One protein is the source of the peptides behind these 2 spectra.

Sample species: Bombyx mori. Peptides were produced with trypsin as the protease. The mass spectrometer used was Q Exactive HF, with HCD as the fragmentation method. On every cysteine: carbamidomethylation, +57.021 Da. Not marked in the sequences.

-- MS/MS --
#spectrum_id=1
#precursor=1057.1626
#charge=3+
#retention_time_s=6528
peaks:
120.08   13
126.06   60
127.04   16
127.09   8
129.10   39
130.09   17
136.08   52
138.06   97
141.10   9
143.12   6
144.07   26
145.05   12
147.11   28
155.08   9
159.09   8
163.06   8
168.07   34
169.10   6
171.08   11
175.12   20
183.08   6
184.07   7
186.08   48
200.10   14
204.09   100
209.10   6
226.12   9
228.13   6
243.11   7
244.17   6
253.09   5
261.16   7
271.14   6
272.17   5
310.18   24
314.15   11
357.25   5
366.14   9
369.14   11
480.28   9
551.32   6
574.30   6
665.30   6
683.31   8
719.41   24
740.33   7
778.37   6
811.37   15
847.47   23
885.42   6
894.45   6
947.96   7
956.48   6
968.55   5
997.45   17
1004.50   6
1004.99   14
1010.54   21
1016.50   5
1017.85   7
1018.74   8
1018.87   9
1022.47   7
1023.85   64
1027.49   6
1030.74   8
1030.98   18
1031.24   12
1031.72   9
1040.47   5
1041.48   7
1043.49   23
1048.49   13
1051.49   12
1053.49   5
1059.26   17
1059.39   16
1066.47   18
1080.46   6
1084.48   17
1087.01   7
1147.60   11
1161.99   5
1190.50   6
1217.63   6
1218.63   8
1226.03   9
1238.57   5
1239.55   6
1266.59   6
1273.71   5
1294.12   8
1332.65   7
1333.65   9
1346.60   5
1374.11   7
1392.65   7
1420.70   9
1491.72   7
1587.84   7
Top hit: AQASTSHGAWSPGYGGYASDAHYGAPAAGLYK (prob. 99%)
Matched peaks:
* 129.10 = y1-H2O
* 130.09 = y1-NH3
* 136.08 = Y immonium
* 147.11 = y1
* 159.09 = W immonium
* 183.08 = b2-NH3
* 200.10 = b2
* 226.12 = GAP internal
* 271.14 = b3
* 310.18 = y2
* 480.28 = y4
* 551.32 = y5
* 574.30 = y11 2+
* 665.30 = b7-H2O
* 683.31 = b7
* 719.41 = y7
* 740.33 = b8
* 811.37 = b9
* 847.47 = y9
* 997.45 = b10
* 1010.54 = y10
* 1043.49 = y21 2+
* 1051.49 = p-NH3 3+
* 1066.47 = b11-H2O
* 1080.46 = b22 2+
* 1084.48 = b11
* 1087.01 = y22 2+
* 1147.60 = y11
* 1161.99 = b23 2+
* 1190.50 = b24 2+
* 1218.63 = y12
* 1226.03 = b25 2+
* 1238.57 = b13
* 1333.65 = y13
* 1374.11 = b29 2+
* 1420.70 = y14
* 1491.72 = y15

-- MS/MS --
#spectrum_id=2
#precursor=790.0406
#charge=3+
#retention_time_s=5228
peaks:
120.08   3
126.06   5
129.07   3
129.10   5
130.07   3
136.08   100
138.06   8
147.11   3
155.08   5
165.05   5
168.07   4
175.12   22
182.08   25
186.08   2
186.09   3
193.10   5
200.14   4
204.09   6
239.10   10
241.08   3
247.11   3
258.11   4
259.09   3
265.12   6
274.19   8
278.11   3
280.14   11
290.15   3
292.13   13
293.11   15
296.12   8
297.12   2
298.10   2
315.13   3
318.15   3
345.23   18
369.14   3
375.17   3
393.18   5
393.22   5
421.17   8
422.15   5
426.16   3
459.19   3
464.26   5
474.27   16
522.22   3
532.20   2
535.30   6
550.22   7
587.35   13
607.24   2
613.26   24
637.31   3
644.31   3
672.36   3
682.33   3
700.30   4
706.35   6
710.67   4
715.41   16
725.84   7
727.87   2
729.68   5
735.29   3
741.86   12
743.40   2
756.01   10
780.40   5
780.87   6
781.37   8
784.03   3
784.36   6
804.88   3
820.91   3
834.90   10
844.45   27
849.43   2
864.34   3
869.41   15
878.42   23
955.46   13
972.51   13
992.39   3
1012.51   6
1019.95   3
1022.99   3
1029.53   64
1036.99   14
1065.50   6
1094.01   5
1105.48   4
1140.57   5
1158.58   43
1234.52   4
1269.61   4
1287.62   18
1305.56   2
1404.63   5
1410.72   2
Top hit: AAHLAAHAQASTSHGAWSPGYGGY (prob. 99%)
Matched peaks:
* 129.07 = GA internal
* 136.08 = Y immonium
* 155.08 = PG internal
* 182.08 = y1
* 239.10 = y2
* 278.11 = y3-H2O
* 280.14 = b3
* 296.12 = y3
* 318.15 = PGY internal
* 375.17 = PGYG internal
* 393.22 = b4
* 459.19 = y4
* 464.26 = b5
* 535.30 = b6
* 613.26 = y6
* 672.36 = b7
* 700.30 = y7
* 706.35 = b15 2+
* 741.86 = b16 2+
* 784.03 = p-H2O 3+
* 784.36 = p-NH3 3+
* 834.90 = b17 2+
* 869.41 = b18-H2O 2+
* 878.42 = b18 2+
* 955.46 = b20 2+
* 1036.99 = b21 2+
* 1065.50 = b22 2+
* 1094.01 = b23 2+

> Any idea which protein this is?
Putative cuticle protein (BmorCPH30, C0H6I7).

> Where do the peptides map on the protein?
AAHLAAHAQASTSHGAWSPGYGGY (46-69), AQASTSHGAWSPGYGGYASDAHYGAPAAGLYK (53-84).

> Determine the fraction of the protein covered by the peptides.
19%, that is 39 of 210 residues.